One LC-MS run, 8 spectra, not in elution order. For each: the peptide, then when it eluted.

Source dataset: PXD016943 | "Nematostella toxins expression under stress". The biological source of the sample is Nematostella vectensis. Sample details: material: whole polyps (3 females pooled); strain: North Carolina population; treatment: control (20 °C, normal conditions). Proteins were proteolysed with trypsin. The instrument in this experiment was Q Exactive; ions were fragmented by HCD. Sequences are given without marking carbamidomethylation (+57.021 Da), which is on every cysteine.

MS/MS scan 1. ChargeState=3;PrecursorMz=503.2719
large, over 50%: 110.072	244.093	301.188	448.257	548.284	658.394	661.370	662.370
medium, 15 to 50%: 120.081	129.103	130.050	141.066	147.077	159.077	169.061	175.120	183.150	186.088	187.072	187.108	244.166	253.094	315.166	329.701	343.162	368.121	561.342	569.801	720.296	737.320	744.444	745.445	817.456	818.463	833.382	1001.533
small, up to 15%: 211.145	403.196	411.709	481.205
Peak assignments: 244.17 is y2+ | 301.19 is y3+ | 448.26 is y4+ | 561.34 is y5+ | 658.39 is y6+ | 329.70 is y6++ | 1001.53 is y9+ | 569.80 is y10++ | 186.09 is b2+ | 737.32 is b7+ | 129.10 is y1-H2O+ | 169.06 is b2-NH3+ | 720.30 is b7-NH3+ | 833.38 is b8-NH3+ | 183.15 is internal LP-CO | 211.15 is internal LP | 253.09 is internal HD | 368.12 is internal HDD | 481.21 is internal LHDD | 110.07 is imm H | 120.08 is imm F
Assignment: ANALHDDLPLFGPK (0.99)
Recorded at 90.0 min

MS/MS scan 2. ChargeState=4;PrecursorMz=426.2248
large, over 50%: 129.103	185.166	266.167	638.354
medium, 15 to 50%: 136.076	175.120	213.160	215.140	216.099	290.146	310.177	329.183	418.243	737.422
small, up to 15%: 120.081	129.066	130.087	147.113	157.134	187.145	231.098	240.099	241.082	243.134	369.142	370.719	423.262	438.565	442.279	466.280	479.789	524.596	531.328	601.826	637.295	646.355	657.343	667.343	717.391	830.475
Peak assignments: 175.12 is y1+ | 290.15 is y2+ | 418.24 is y3+ | 531.33 is y4+ | 266.17 is y4++ | 646.36 is y5+ | 717.39 is y6+ | 830.48 is y7+ | 479.79 is y8++ | 601.83 is y10++ | 243.13 is b2+ | 657.34 is y11-NH3++ | 215.14 is a2+
Assignment: LEEQEDKLADLKDR (0.99)
Recorded at 44.7 min

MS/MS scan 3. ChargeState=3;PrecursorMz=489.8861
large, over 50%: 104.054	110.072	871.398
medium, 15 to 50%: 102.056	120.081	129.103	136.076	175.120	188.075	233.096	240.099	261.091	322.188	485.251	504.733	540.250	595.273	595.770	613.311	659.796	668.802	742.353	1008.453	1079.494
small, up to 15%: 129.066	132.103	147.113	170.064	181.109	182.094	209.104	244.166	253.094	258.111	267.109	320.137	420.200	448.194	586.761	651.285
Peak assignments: 175.12 is y1+ | 322.19 is y2+ | 485.25 is y3+ | 613.31 is y4+ | 742.35 is y5+ | 871.40 is y6+ | 1008.45 is y7+ | 504.73 is y7++ | 1079.49 is y8+ | 540.25 is y8++ | 668.80 is y10++ | 261.09 is b2+ | 595.27 is y9-H2O++ | 595.77 is y9-NH3++ | 659.80 is y10-H2O++ | 233.10 is a2+ | 181.11 is internal AH-CO | 209.10 is internal AH | 240.10 is internal EQ-H2O | 258.11 is internal EQ | 267.11 is internal HE | 102.06 is imm E | 104.05 is imm M | 110.07 is imm H | 120.08 is imm F | 136.08 is imm Y
Assignment: MEQAHEEQYFR (0.99)
Recorded at 43.0 min

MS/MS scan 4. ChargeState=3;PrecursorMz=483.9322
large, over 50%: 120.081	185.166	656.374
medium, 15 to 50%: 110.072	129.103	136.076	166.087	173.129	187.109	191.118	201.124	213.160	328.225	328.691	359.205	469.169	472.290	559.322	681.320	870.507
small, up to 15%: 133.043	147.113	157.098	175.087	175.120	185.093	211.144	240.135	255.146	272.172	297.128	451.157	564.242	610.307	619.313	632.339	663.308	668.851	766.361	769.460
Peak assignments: 175.12 is y1+ | 272.17 is y2+ | 359.21 is y3+ | 472.29 is y4+ | 559.32 is y5+ | 656.37 is y6+ | 328.69 is y6++ | 769.46 is y7+ | 870.51 is y8+ | 619.31 is y11++ | 668.85 is y12++ | 213.16 is b2+ | 681.32 is b6+ | 255.15 is y2-NH3+ | 610.31 is y11-H2O++ | 663.31 is b6-H2O+ | 185.17 is a2+ | 157.10 is internal PS-CO | 173.13 is internal SL-CO | 185.09 is internal PS | 201.12 is internal SL | 211.14 is internal LP | 469.17 is internal DDHT | 110.07 is imm H
Assignment: LVDDHTLPSLSPR (0.99)
Recorded at 74.3 min

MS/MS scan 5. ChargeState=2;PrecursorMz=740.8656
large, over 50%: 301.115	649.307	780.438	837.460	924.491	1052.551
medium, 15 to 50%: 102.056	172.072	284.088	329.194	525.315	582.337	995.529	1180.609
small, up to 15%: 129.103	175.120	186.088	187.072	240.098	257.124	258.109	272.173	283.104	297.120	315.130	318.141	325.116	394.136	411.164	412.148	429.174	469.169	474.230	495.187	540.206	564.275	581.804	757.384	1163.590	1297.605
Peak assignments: 175.12 is y1+ | 272.17 is y2+ | 329.19 is y3+ | 525.32 is y5+ | 582.34 is y6+ | 780.44 is y8+ | 837.46 is y9+ | 924.49 is y10+ | 995.53 is y11+ | 1052.55 is y12+ | 1180.61 is y13+ | 172.07 is b2+ | 301.12 is b3+ | 429.17 is b4+ | 1163.59 is y13-NH3+ | 581.80 is y13-H2O++ | 283.10 is b3-H2O+ | 284.09 is b3-NH3+ | 411.16 is b4-H2O+ | 412.15 is b4-NH3+ | 469.17 is b5-NH3+ | 540.21 is b6-NH3+ | 186.09 is internal QG | 187.07 is internal GE | 240.10 is internal EQ-H2O | 257.12 is internal QGA | 258.11 is internal EQ | 297.12 is internal GEQ-H2O | 315.13 is internal GEQ | 102.06 is imm E
Assignment: NGEQGASGPTGPVGPR (0.99)
Recorded at 40.4 min

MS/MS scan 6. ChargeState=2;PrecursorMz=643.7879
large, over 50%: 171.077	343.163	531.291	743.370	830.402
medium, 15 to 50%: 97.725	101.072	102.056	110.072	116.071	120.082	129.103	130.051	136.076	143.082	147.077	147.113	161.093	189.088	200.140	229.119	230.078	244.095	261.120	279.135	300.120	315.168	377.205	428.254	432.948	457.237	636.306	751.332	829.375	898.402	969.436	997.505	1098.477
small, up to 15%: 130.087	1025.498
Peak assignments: 147.11 is y1+ | 377.21 is y3+ | 636.31 is y5+ | 751.33 is y6+ | 898.40 is y7+ | 969.44 is y8+ | 1098.48 is y9+ | 189.09 is b2+ | 129.10 is y1-H2O+ | 130.09 is y1-NH3+ | 171.08 is b2-H2O+ | 300.12 is b3-H2O+ | 161.09 is a2+ | 101.07 is imm Q | 102.06 is imm E | 120.08 is imm F
Assignment: STEAFDMQTEK (0.99)
Recorded at 46.4 min

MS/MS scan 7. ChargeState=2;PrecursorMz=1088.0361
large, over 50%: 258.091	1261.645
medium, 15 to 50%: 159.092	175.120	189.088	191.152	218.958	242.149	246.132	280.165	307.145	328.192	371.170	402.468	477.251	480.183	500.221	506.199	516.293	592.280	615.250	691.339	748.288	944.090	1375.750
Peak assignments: 307.15 is y2+ | 477.25 is y4+ | 592.28 is y5+ | 691.34 is y6+ | 1261.65 is y12+ | 258.09 is b2+ | 371.17 is b3+ | 500.22 is b4+ | 615.25 is b5+ | 159.09 is imm W
Assignment: PCIEDWLSSPLSVVDGICK (0.99)
Recorded at 146.0 min

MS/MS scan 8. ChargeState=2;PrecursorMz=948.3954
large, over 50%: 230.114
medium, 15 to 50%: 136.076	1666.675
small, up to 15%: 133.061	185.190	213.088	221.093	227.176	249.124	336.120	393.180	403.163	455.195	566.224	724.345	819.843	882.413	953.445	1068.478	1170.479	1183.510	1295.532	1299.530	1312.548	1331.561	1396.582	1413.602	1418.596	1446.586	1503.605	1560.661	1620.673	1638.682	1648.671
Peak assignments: 133.06 is y1+ | 230.11 is y2+ | 393.18 is y3+ | 882.41 is y7+ | 953.45 is y8+ | 1068.48 is y9+ | 1183.51 is y10+ | 1312.55 is y11+ | 1413.60 is y12+ | 1560.66 is y13+ | 221.09 is b2+ | 336.12 is b3+ | 1170.48 is b10+ | 1299.53 is b11+ | 1446.59 is b12+ | 1503.61 is b13+ | 1666.68 is b14+ | 213.09 is y2-NH3+ | 1295.53 is y11-NH3+ | 1396.58 is y12-NH3+ | 566.22 is b5-H2O+ | 1648.67 is b14-H2O+ | 1418.60 is a12+ | 1638.68 is a14+ | 249.12 is internal FT | 136.08 is imm Y
Assignment: YGDFTEDDAREFGYPN (0.99)
Recorded at 99.6 min